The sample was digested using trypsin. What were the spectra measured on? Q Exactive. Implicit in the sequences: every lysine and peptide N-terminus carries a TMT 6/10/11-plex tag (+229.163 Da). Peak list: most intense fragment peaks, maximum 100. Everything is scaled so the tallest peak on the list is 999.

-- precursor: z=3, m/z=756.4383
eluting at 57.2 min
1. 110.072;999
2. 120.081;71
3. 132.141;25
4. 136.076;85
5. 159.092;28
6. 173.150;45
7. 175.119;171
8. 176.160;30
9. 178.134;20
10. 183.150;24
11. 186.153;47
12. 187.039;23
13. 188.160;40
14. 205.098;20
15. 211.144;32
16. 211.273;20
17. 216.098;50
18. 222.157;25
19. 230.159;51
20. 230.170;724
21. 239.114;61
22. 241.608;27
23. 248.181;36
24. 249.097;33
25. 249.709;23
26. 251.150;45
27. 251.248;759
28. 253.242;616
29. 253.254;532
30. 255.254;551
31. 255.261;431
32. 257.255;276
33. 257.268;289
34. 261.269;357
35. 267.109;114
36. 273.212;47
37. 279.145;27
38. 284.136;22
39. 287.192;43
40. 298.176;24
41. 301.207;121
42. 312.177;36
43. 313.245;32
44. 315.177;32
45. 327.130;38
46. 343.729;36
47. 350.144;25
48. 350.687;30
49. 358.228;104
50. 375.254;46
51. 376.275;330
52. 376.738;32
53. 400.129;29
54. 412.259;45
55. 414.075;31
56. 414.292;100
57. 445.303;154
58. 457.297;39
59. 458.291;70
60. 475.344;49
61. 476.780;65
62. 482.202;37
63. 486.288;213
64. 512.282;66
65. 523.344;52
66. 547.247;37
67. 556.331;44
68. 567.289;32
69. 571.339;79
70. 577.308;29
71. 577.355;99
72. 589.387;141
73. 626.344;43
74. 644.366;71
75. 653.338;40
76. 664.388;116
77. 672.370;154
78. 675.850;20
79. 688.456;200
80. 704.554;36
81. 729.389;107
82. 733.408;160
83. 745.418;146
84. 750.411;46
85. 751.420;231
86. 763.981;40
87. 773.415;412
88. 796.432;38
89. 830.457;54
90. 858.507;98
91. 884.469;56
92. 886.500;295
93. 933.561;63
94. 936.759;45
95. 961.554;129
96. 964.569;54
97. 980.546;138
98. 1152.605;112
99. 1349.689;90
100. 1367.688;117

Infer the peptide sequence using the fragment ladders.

Precursor record: m/z 756.4383 | charge 3+ | neutral mass 2266.293 Da.

y series, read from the C-terminus, beginning at water plus a proton (19.018):
y1 376.275: +357.257 = K(+229.16)
y2 475.344: +99.069 = V
y3 589.387: +114.043 = N
y4 688.456: +99.069 = V
What is left from the last y ion to MH+: 1578.84 = a gap that this step does not resolve

b ladder as read from the N-terminus, with a proton (1.007) as the base:
b1 287.192: +286.185 = G with the terminal +229.16
b2 358.228: +71.036 = A
b3 486.288: +128.060 = Q
b4 672.370: +186.082 = W
b5 773.415: +101.045 = T
b6 886.500: +113.085 = L/I
b8 1152.605: +266.105 = maybe E + H; order not shown
b10 1367.688: +215.083 = maybe N + T, or Q + S; order not shown

Given the precursor mass, the b ion at 1367.688 and the y ion at 688.456 break bonds that are 212.16 apart: maybe L/I + V; order not shown

Putting the steps together: GAQWTL<266.105><215.083><212.16>VNVK. This is not a full sequence. Read L as L or I.

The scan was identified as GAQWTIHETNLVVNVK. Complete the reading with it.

Gap 266.105 -> HE (266.102)
Gap 215.083 -> TN (215.091)
Gap 212.16 -> LV (212.152)
Its calculated mass is 2266.284 Da, and the precursor gives 2266.293.

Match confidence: 99%
Assigned peaks: 110.072 -> imm(H) | 159.092 -> imm(W) | 230.170 -> whole tag | 287.192 -> b1 | 358.228 -> b2 | 376.275 -> y1 | 412.259 -> internal VVNV | 458.291 -> a3 | 475.344 -> y2 | 482.202 -> internal HETN | 486.288 -> b3 | 512.282 -> b7^2 | 589.387 -> y3 | 672.370 -> b4 | 688.456 -> y4 | 745.418 -> a5 | 773.415 -> b5 | 858.507 -> a6 | 886.500 -> b6 | 1152.605 -> b8 | 1349.689 -> b10-18 | 1367.688 -> b10